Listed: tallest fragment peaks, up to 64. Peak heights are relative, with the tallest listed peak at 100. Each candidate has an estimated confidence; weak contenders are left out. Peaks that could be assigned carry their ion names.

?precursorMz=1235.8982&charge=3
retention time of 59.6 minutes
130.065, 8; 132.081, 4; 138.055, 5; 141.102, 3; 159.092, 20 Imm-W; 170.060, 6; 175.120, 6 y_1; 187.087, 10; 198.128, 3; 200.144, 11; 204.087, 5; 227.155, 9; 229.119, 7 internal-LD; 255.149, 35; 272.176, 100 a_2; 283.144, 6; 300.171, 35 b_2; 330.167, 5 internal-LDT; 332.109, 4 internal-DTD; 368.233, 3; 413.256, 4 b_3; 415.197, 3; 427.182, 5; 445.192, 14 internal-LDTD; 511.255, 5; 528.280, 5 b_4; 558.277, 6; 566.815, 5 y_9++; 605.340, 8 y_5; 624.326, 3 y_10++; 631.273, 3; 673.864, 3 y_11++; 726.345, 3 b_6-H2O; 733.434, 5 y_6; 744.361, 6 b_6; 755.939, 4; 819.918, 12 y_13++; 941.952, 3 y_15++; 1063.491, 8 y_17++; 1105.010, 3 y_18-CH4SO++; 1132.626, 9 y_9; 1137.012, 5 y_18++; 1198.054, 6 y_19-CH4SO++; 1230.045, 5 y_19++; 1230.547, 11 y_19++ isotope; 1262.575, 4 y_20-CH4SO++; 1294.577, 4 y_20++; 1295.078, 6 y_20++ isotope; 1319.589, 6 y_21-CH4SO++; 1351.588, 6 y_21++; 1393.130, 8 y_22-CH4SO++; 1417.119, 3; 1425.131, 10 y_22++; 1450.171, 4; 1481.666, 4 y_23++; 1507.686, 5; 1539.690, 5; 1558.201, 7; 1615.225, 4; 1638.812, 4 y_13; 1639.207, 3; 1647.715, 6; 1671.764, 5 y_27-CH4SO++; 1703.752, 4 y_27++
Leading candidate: WILDTDIFNEWM[+15.9949]NEEDYEVDENRKPVSFR
Assignment confidence: 0.99
Chemical formula: C165H237N41O55S
Monoisotopic mass: 3704.6729 Da
Precursor error: -0.0 ppm
Protein match: SWI/SNF complex subunit SMARCC1 (SMARCC1, Q92922)
Order taken from the database: W1-I2, T5-D6, N13-E14, E15-D16, Y17-E18, E21-R23, P25-F28

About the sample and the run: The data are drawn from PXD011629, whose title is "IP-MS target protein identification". Experimental condition: material: SDS-PAGE gel band of immunoprecipitate; treatment: immunoprecipitation with monoclonal antibody; extract: antibody pull-down, in-gel digest. Proteins were cut into peptides with trypsin. Ion dissociation was performed by HCD.